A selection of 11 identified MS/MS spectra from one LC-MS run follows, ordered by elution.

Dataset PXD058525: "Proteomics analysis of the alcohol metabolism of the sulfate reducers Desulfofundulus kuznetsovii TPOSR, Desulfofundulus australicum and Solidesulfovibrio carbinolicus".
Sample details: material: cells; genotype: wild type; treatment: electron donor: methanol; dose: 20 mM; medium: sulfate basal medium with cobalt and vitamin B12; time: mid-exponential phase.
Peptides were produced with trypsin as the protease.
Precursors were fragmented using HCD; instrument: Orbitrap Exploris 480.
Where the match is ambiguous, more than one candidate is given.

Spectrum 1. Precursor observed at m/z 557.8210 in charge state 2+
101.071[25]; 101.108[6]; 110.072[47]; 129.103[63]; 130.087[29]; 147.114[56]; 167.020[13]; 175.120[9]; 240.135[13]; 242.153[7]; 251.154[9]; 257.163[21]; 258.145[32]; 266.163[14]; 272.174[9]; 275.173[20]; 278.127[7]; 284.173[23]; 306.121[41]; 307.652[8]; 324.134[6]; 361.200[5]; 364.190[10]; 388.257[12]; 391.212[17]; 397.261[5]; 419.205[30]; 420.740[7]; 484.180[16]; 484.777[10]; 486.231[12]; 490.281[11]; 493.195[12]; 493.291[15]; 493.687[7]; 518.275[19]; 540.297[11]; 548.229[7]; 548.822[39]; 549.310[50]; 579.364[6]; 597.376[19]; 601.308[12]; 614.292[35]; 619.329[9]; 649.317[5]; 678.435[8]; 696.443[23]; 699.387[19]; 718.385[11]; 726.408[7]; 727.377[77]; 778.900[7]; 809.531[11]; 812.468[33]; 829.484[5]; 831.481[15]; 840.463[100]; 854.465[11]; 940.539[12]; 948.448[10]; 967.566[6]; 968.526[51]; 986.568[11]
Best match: ERAEQLLQK
Reliability: 0.99
PTMs: none
Molecular formula: C47H83N15O16
Order taken from the database: A3-E4
Assignments: y1+ at 147.114; y2+ at 275.173; y3+ at 388.257; y7+ at 829.484; y8++ at 493.291; b4+ at 486.231; b5+ at 614.292; b5++ at 307.652; b6+ at 727.377; b6++ at 364.190; b7+ at 840.463; b7++ at 420.740; b8+ at 968.526; y1-H2O+ at 129.103; y1-NH3+ at 130.087; y2-H2O+ at 257.163; y2-NH3+ at 258.145; y8-H2O+ at 967.566; y8-NH3++ at 484.777; a6+ at 699.387; a7+ at 812.468; precursor-NH3++ at 549.310; int. QL at 242.153; imm Q at 101.071; imm K at 101.108

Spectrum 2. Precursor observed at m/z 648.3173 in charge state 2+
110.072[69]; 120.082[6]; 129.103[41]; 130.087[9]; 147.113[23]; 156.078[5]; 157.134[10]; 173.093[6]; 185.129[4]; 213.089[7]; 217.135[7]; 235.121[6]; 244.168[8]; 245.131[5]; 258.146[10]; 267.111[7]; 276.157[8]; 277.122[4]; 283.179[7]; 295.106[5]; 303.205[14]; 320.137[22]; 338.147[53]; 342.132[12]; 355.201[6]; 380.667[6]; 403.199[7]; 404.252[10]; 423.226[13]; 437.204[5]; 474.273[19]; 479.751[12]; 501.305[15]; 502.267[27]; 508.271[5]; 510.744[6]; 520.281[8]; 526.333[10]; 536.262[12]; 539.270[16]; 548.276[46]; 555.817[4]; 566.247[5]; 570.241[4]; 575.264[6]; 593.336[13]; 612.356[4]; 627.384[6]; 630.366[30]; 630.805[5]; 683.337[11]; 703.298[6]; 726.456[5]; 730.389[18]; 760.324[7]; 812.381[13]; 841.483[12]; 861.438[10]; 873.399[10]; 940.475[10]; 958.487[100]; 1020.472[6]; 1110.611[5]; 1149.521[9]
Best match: AEHPMHGLFEK
Reliability: 0.99
PTMs: none
Molecular formula: C58H86N16O16S
Order taken from the database: A1-E2
Assignments: y1+ at 147.113; y2+ at 276.157; y3+ at 423.226; y5+ at 593.336; y6+ at 730.389; y7+ at 861.438; y8+ at 958.487; y8++ at 479.751; y9++ at 548.276; b3+ at 338.147; b5+ at 566.247; b6+ at 703.298; b7+ at 760.324; b7++ at 380.667; b8+ at 873.399; b8++ at 437.204; b9+ at 1020.472; b9++ at 510.744; b10+ at 1149.521; b10++ at 575.264; y1-H2O+ at 129.103; y1-NH3+ at 130.087; y2-H2O+ at 258.146; y8-H2O+ at 940.475; y9-H2O++ at 539.270; b3-H2O+ at 320.137; a2+ at 173.093; int. HP at 235.121; int. EH at 267.111; int. FE at 277.122; int. PMHGLF at 683.337; imm H at 110.072; imm F at 120.082

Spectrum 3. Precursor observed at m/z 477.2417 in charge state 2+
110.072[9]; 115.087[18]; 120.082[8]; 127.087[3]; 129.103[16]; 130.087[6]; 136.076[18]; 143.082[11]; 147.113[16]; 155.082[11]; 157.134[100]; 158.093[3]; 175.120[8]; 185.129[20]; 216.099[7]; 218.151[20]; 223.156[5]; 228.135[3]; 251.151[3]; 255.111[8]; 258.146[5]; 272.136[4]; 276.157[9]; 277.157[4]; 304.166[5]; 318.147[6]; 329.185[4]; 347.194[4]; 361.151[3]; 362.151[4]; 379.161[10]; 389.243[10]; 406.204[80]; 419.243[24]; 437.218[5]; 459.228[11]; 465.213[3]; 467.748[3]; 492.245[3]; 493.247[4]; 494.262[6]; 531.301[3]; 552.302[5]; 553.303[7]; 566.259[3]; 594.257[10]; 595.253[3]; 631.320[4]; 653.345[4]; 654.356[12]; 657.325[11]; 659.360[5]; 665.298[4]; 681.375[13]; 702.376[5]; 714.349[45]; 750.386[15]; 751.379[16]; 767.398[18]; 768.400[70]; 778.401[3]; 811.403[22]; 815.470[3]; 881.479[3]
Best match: AAPGYFEAK
Reliability: 0.99
PTMs: none
Molecular formula: C45H64N10O13
Order taken from the database: none
Assignments: y1+ at 147.113; y2+ at 218.151; y3+ at 347.194; y4+ at 494.262; y5+ at 657.325; y6+ at 714.349; y7+ at 811.403; y7++ at 406.204; b2+ at 143.082; y1-H2O+ at 129.103; y1-NH3+ at 130.087; y3-H2O+ at 329.185; a2+ at 115.087; int. PGY at 318.147; int. PGYF at 465.213; int. PGYFE at 594.257; int. PGYFEA at 665.298; imm F at 120.082; imm Y at 136.076

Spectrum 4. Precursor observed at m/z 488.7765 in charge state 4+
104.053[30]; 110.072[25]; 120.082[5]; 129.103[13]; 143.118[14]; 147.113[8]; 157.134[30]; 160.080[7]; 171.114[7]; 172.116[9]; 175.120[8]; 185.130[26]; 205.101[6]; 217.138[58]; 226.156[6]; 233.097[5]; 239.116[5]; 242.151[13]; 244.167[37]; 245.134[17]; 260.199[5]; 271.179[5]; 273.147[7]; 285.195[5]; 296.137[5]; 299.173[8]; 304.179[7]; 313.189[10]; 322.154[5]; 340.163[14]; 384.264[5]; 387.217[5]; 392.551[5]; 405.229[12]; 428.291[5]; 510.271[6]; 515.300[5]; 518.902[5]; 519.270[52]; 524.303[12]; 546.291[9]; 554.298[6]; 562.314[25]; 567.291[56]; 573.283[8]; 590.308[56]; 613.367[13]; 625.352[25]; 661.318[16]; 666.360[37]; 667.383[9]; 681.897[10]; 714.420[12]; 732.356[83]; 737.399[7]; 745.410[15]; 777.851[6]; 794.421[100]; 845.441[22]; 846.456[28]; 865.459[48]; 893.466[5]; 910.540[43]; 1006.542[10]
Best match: RFTNALTTHPVTGQALPK
Reliability: 0.99
PTMs: none
Molecular formula: C87H142N26O25
Order taken from the database: R1-F2, P10-V11, G13-Q14, A15-L16
Assignments: y1+ at 147.113; y2+ at 244.167; y4+ at 428.291; y6+ at 613.367; y7+ at 714.420; y9+ at 910.540; y10++ at 524.303; y12++ at 625.352; y13++ at 681.897; b2+ at 304.179; b3+ at 405.229; b4+ at 519.270; b5+ at 590.308; y1-H2O+ at 129.103; y2-H2O+ at 226.156; y10-H2O++ at 515.300; b3-H2O+ at 387.217; b5-NH3+ at 573.283; b16-NH3++ at 846.456; a5+ at 562.314; int. NAL at 299.173; int. TTH-H2O at 322.154; int. TTH at 340.163; int. PVTGQA at 554.298; imm H at 110.072; imm F at 120.082
Likely interfering peptide: IAGAVGFSTR (2+, m/z 489.77): y1+ at 175.120; b2+ at 185.130; b3+ at 242.151; b4+ at 313.189; y4+ at 510.271; y5+ at 567.291; y6+ at 666.360; y7+ at 737.399; y8+ at 794.421; y9+ at 865.459

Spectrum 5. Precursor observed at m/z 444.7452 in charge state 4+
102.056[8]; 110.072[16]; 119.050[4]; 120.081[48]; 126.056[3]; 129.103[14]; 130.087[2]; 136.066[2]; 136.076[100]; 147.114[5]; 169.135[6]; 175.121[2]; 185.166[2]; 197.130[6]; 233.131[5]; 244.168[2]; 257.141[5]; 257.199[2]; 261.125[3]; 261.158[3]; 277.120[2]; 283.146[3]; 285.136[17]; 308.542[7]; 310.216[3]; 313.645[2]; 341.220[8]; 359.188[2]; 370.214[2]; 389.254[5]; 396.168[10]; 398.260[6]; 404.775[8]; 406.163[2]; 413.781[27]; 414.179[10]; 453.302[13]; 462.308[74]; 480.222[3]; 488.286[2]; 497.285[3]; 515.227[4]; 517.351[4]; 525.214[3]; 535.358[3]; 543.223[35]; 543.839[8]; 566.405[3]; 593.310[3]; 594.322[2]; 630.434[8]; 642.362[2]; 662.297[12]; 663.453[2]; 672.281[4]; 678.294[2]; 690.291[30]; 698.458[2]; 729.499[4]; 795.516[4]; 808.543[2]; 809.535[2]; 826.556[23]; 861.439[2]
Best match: HFEEFYPPVIKKNK
Reliability: 0.99
PTMs: none
Molecular formula: C86H126N20O21
Order taken from the database: H1-F2
Assignments: y1+ at 147.114; y2+ at 261.158; y3+ at 389.254; y4+ at 517.351; y5+ at 630.434; y6+ at 729.499; y7+ at 826.556; y7++ at 413.781; y8++ at 462.308; y8+++ at 308.542; y9++ at 543.839; b2+ at 285.136; b3+ at 414.179; b4+ at 543.223; b5+ at 690.291; y1-H2O+ at 129.103; y1-NH3+ at 130.087; y7-NH3+ at 809.535; b3-H2O+ at 396.168; b4-H2O+ at 525.214; b5-H2O+ at 672.281; b8-H2O++ at 515.227; a2+ at 257.141; a5+ at 662.297; int. PV-CO at 169.135; int. PV at 197.130; int. YP-CO at 233.131; int. KK at 257.199; int. YP at 261.125; int. FE at 277.120; int. PVI at 310.216; int. FEE at 406.163; int. PVIKK at 566.405; imm E at 102.056; imm H at 110.072; imm F at 120.081; imm Y at 136.076
Likely interfering peptide: LNHDIPGPFPPK (3+, m/z 444.58): y2+ at 244.168; y3+ at 341.220; b4+ at 480.222; y4+ at 488.286; b5+ at 593.310; y6+ at 642.362

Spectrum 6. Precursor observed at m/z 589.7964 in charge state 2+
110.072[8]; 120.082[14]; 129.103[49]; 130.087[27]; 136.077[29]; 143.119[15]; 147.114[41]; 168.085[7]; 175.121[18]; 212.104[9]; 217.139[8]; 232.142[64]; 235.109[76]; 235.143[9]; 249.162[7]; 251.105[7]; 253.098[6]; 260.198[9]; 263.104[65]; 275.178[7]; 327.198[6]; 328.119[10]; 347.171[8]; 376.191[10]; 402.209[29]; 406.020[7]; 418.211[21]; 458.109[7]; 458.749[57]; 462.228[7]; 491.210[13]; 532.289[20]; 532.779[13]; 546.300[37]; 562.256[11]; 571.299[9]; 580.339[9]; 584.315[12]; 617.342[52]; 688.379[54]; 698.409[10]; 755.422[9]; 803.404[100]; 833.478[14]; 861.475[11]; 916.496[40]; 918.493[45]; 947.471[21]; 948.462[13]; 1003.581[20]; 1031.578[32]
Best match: DFLDAAKADGR
Reliability: 0.99
PTMs: none
Molecular formula: C50H79N15O18
Order taken from the database: none
Assignments: y1+ at 175.121; y2+ at 232.142; y3+ at 347.171; y4+ at 418.211; y5+ at 546.300; y6+ at 617.342; y7+ at 688.379; y8+ at 803.404; y8++ at 402.209; y9+ at 916.496; y9++ at 458.749; y10++ at 532.289; b2+ at 263.104; b3+ at 376.191; b4+ at 491.210; b5+ at 562.256; b9+ at 947.471; a2+ at 235.109; imm F at 120.082

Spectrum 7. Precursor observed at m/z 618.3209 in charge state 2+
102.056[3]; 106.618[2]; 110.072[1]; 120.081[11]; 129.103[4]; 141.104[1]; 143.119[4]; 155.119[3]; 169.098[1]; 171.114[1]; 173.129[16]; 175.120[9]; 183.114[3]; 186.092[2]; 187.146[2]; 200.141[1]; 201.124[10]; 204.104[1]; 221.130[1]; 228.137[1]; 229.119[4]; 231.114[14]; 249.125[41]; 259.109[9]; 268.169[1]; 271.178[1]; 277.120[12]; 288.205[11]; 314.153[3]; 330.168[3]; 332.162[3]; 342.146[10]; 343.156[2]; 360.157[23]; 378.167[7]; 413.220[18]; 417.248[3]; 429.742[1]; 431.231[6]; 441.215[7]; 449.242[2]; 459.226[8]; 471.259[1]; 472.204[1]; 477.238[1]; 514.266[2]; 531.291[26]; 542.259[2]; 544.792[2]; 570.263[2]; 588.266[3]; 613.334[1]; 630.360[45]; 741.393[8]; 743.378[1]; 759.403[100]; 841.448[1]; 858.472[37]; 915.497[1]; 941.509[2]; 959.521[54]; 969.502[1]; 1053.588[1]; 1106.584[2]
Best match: EFTVEVNEIR
Reliability: 0.99
PTMs: none
Molecular formula: C54H86N14O19
Order taken from the database: none
Assignments: y1+ at 175.120; y2+ at 288.205; y3+ at 417.248; y4+ at 531.291; y5+ at 630.360; y6+ at 759.403; y7+ at 858.472; y7++ at 429.742; y8+ at 959.521; y9+ at 1106.584; b2+ at 277.120; b3+ at 378.167; b4+ at 477.238; y2-NH3+ at 271.178; y4-NH3+ at 514.266; y5-NH3+ at 613.334; y6-H2O+ at 741.393; y7-NH3+ at 841.448; y8-H2O+ at 941.509; y8-H2O++ at 471.259; y9-H2O++ at 544.792; b2-H2O+ at 259.109; b3-H2O+ at 360.157; b4-H2O+ at 459.226; b5-H2O+ at 588.266; a1+ at 102.056; a2+ at 249.125; a4+ at 449.242; int. TV-CO at 173.129; int. TV-H2O at 183.114; int. TV at 201.124; int. VE at 229.119; int. TVE at 330.168; int. EVNE at 472.204; imm F at 120.081

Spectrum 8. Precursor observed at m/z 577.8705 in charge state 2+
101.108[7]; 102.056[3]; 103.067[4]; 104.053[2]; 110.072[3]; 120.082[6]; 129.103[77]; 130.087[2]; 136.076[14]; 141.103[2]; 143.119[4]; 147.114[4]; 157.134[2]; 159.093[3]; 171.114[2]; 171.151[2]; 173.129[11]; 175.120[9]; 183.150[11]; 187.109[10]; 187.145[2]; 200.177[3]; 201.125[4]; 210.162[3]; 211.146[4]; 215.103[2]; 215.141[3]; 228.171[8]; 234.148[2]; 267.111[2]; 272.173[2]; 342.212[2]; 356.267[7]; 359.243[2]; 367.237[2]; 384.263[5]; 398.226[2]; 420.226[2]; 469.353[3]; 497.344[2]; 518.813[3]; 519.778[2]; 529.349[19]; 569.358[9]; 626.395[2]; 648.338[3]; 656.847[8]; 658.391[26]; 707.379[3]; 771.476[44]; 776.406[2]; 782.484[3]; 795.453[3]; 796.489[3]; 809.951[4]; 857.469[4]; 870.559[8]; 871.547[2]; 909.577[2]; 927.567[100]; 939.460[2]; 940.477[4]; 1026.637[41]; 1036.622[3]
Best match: KVGVLEGILAR
Reliability: 0.99
PTMs: none
Molecular formula: C52H95N15O14
Order taken from the database: G3-V4
Assignments: y1+ at 175.120; y3+ at 359.243; y5+ at 529.349; y6+ at 658.391; y7+ at 771.476; y9+ at 927.567; y10+ at 1026.637; b2+ at 228.171; b4+ at 384.263; b5+ at 497.344; b6+ at 626.395; b7++ at 342.212; b8+ at 796.489; b9+ at 909.577; b2-H2O+ at 210.162; b2-NH3+ at 211.146; b4-NH3+ at 367.237; a1+ at 101.108; a2+ at 200.177; a4+ at 356.267; a5+ at 469.353; precursor-NH3++ at 569.358; int. GI-CO at 143.119; int. GI at 171.114; imm E at 102.056

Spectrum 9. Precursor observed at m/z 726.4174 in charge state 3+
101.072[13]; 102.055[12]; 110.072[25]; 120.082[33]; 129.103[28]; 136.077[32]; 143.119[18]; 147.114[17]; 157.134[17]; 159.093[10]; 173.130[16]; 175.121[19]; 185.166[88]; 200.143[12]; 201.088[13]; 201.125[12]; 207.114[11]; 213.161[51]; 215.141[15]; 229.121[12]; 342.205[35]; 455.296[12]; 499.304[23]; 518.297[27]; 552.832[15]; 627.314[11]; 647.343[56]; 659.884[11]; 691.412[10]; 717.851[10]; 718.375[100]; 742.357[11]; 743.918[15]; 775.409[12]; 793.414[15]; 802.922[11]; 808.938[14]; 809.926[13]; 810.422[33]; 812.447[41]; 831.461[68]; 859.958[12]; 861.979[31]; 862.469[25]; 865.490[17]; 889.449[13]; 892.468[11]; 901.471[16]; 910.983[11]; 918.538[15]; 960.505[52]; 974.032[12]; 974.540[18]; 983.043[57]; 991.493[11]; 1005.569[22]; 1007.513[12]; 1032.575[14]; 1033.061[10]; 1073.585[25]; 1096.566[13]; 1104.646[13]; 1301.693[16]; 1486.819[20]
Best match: IVEIVHGKEVLELAEETLR
Reliability: 0.99
PTMs: none
Molecular formula: C97H165N25O31
Order taken from the database: G7-K8, E16-L18
Assignments: y1+ at 175.121; y4+ at 518.297; y5+ at 647.343; y6+ at 718.375; y7+ at 831.461; y8+ at 960.505; y9+ at 1073.585; y11+ at 1301.693; y13+ at 1486.819; y13++ at 743.918; y14++ at 812.447; y15++ at 861.979; y16++ at 918.538; y17++ at 983.043; y18++ at 1032.575; b2+ at 213.161; b3+ at 342.205; b4+ at 455.296; b6+ at 691.412; b9+ at 1005.569; b10+ at 1104.646; b10++ at 552.832; y17-H2O++ at 974.032; y17-NH3++ at 974.540; a2+ at 185.166; int. AE at 201.088; int. VE-CO at 201.125; int. TL at 215.141; int. VE at 229.121; imm E at 102.055; imm H at 110.072

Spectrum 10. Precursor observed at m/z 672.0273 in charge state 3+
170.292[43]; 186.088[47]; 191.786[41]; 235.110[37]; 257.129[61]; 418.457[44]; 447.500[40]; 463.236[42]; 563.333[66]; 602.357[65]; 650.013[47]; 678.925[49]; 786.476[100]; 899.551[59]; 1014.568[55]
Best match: ANAFADIDAPELIAEIAAAK
Reliability: 0.90
PTMs: none
Molecular formula: C90H144N22O30
Order taken from the database: A1-N2, F4-A9, P10-E11, I13-A14, E15-K20
Assignments: y6+ at 602.357; y8+ at 786.476; y9+ at 899.551; y11++ at 563.333; b2+ at 186.088; b3+ at 257.129

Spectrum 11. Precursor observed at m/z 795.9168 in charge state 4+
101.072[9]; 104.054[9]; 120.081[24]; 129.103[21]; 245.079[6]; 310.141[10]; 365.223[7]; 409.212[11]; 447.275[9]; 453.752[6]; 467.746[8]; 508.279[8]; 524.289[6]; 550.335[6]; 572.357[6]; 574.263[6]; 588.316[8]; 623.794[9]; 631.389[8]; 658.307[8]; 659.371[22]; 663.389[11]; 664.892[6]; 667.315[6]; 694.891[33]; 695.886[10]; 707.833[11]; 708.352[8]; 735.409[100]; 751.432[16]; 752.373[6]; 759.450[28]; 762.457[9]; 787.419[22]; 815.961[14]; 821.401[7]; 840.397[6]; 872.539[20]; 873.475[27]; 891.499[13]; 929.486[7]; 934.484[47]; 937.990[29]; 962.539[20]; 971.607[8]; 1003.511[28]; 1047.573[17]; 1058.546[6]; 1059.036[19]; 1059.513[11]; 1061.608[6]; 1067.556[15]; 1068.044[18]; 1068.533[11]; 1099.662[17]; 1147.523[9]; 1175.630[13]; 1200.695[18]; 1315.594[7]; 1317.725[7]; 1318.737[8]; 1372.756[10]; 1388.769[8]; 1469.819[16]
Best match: LPHVPDGAFIQMEDEIASMGAVIGASLAGRK
Reliability: 0.99
PTMs: none
Molecular formula: C139H226N38O43S2
Order taken from the database: L1-V4, P5-A8, S18-M19, G20-A21, G24-A25, S26-K31
Assignments: y6+ at 631.389; y8+ at 759.450; y9+ at 872.539; y10+ at 971.607; y12+ at 1099.662; y12++ at 550.335; y14+ at 1317.725; y14++ at 659.371; y15+ at 1388.769; y15++ at 694.891; y16++ at 751.432; y17++ at 815.961; y18++ at 873.475; y19++ at 937.990; y20++ at 1003.511; y21++ at 1067.556; b4+ at 447.275; b8+ at 787.419; b9+ at 934.484; b9++ at 467.746; b10+ at 1047.573; b10++ at 524.289; b11+ at 1175.630; b11++ at 588.316; b15++ at 840.397; y1-H2O+ at 129.103; y19-NH3++ at 929.486; y21-H2O++ at 1058.546; y21-NH3++ at 1059.036; int. ED at 245.079; imm Q at 101.072; imm M at 104.054; imm F at 120.081; y14+ iso1 at 1318.737